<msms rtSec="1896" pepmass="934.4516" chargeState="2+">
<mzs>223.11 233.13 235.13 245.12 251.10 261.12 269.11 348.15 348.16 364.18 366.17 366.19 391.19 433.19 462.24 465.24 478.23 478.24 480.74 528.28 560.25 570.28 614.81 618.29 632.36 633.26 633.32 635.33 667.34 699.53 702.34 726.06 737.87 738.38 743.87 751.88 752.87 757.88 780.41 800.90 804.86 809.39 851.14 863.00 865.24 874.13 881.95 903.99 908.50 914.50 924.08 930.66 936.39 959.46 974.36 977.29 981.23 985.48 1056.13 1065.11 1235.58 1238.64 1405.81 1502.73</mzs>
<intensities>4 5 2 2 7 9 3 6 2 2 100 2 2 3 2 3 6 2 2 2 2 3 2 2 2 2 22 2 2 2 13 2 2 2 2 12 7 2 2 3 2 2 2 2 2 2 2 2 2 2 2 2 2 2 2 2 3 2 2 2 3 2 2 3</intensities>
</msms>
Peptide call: SYLNPNNREFPAVPYS - near certain, 99%
Precursor error: -0.8 ppm | Share of listed intensity explained: 73% | Bond coverage: 10 of 15 | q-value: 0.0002 | Neutral mass: 1866.889 Da
Explained peaks:
223.11: a(2)
233.13: int. PY-CO
251.10: b(2)
261.12: int. PY
269.11: y(2)
348.15: y(3)-H2O
364.18: b(3)
366.17: y(3)
465.24: y(4)
478.23: b(4)
528.28: int. PAVPY
618.29: b(10)^2
633.32: y(6)
702.34: b(12)^2
751.88: b(13)^2
752.87: y(13)^2
780.41: y(7)
800.90: y(14)-NH3^2
809.39: y(14)^2
881.95: b(15)^2
959.46: b(8)
1235.58: b(10)
1502.73: b(13)

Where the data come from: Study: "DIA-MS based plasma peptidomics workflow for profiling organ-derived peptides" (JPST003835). The sample analysed here came from Mus musculus. Sample details: material: pancreas; extract: endogenous peptide extract. Undigested sample; no protease applied. Acquisition was done on timsTOF HT.